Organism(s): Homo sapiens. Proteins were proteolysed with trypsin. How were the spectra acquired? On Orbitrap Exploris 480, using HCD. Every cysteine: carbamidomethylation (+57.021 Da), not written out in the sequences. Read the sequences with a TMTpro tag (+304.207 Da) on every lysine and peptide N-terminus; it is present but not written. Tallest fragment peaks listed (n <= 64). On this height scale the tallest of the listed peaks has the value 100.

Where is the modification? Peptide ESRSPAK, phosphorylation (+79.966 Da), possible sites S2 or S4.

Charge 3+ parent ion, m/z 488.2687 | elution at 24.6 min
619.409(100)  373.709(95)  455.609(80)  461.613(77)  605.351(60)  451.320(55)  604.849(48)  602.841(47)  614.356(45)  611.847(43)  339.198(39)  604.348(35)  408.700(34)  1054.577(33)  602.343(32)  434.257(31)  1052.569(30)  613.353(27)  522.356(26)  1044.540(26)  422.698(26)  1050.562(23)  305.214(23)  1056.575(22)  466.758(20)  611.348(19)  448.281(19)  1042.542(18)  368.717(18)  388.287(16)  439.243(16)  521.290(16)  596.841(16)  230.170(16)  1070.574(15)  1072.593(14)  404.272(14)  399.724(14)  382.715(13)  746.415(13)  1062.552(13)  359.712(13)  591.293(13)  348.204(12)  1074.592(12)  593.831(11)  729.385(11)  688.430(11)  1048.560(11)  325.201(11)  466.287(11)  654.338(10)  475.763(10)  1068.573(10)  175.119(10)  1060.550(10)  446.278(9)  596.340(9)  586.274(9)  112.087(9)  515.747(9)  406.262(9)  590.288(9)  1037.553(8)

Modification at S4 explains b3^2+ at 339.198 and b2 at 521.290; modification at S2 does not. The modification is on S4: ESRS[+79.9663]PAK.

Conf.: 0.99
Assignments:
m/z 112.087: imm(R-NH3)
m/z 305.214: intact tag
m/z 339.198: b3^2+
m/z 373.709: b4-H3PO4^2+
m/z 406.262: a1
m/z 422.698: b4^2+
m/z 434.257: b1
m/z 451.320: y1
m/z 455.609: parent-H3PO4^3+
m/z 466.287: y6-H3PO4^2+
m/z 521.290: b2
m/z 522.356: y2
m/z 619.409: y3
m/z 688.430: y4-H3PO4
m/z 746.415: b4-H3PO4